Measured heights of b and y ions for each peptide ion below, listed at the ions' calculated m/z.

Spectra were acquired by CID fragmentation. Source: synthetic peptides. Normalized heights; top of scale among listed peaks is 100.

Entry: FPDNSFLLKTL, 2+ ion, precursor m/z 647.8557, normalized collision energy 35
233.150 27 y_2
245.128 5 b_2
294.210 1 y_5++
360.155 8 b_3
361.245 43 y_3
367.744 1 y_6++
411.260 1 y_7++
468.282 1 y_8++
474.198 24 b_4
474.329 24 y_4
531.785 4 b_9++
561.230 9 b_5
574.322 67 y_10++
582.308 100 b_10++
587.413 13 y_5
708.299 7 b_6
734.481 9 y_6
821.383 26 b_7
821.513 26 y_7
934.467 55 b_8
935.556 29 y_8
1050.583 22 y_9
1062.562 93 b_9
1147.636 5 y_10
1163.609 2 b_10

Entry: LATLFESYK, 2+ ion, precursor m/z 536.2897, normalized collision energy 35
185.128 17 b_2
286.176 10 b_3
310.176 5 y_2
337.163 1 y_5++
393.705 1 y_6++
397.208 10 y_3
399.260 12 b_4
444.229 20 y_7++
479.748 1 y_8++
526.251 12 y_4
546.329 1 b_5
673.319 57 y_5
675.371 5 b_6
762.403 3 b_7
786.403 24 y_6
887.451 100 y_7
925.467 3 b_8
958.488 7 y_8

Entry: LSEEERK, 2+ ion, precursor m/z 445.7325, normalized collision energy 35
147.113 59 y_1
201.123 55 b_2
281.153 2 y_4++
303.214 7 y_2
330.166 13 b_3
389.190 100 y_6++
432.257 8 y_3
459.209 8 b_4
561.299 4 y_4
588.251 1 b_5
690.342 7 y_5
744.352 40 b_6
777.374 2 y_6

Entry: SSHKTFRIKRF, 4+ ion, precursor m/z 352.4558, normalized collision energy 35
147.413 4 b_4+++
150.766 1 y_3+++
166.086 1 y_1
175.071 5 b_2
220.616 6 b_4++
230.119 1 b_6+++
240.494 1 y_5+++
271.140 1 b_5++
282.152 2 b_7+++
282.187 2 y_4++
289.517 1 y_6+++
312.130 4 b_3
319.847 1 b_8+++
322.187 2 y_2
323.199 14 y_7+++
344.674 5 b_6++
360.237 13 y_5++
362.545 6 b_9+++
365.898 10 y_8+++
411.584 66 y_9+++
414.579 9 b_10+++
433.772 36 y_6++
440.595 100 y_10+++
450.282 1 y_3
479.267 3 b_8++
484.295 33 y_7++
541.273 1 b_5
543.314 1 b_9++
548.343 14 y_8++
563.366 1 y_4
866.536 1 y_6

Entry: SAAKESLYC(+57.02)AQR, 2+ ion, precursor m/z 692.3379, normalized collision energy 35
230.114 2 b_3
303.178 3 y_2
344.187 1 b_7++
358.208 6 b_4
374.215 6 y_3
449.216 1 y_7++
487.251 27 b_5
505.734 1 b_9++
534.245 28 y_4
574.283 9 b_6
577.785 38 y_9++
605.282 1 b_11++
613.303 46 y_10++
648.822 3 y_11++
687.367 1 b_7
697.309 12 y_5
810.393 27 y_6
850.430 10 b_8
897.425 100 y_7
1010.461 4 b_9
1026.467 100 y_8
1081.498 3 b_10
1154.562 5 y_9
1209.557 6 b_11
1225.599 2 y_10

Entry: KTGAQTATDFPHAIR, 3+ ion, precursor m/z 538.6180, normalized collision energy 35
175.119 6 y_1
180.124 1 y_3++
230.150 3 b_2
248.653 72 y_4++
287.171 1 b_3
288.203 14 y_2
294.161 1 b_6++
297.180 50 y_5++
358.208 5 b_4
359.240 31 y_3
370.714 97 y_6++
380.203 3 b_8++
428.227 4 y_7++
437.717 6 b_9++
478.751 14 y_8++
486.267 6 b_5
496.299 37 y_4
511.251 5 b_10++
514.270 10 y_9++
559.777 3 b_11++
564.793 9 y_10++
587.315 6 b_6
593.352 100 y_5
628.307 16 b_12++
628.823 16 y_11++
658.352 10 b_7
664.341 11 y_12++
692.852 35 y_13++
720.367 7 b_14++
740.420 21 y_6
743.376 93 y_14++
759.400 5 b_8
855.447 14 y_7
874.427 75 b_9
956.495 18 y_8
1021.495 18 b_10
1027.532 7 y_9
1118.548 1 b_11
1128.580 6 y_10
1256.638 1 y_11
1327.675 1 y_12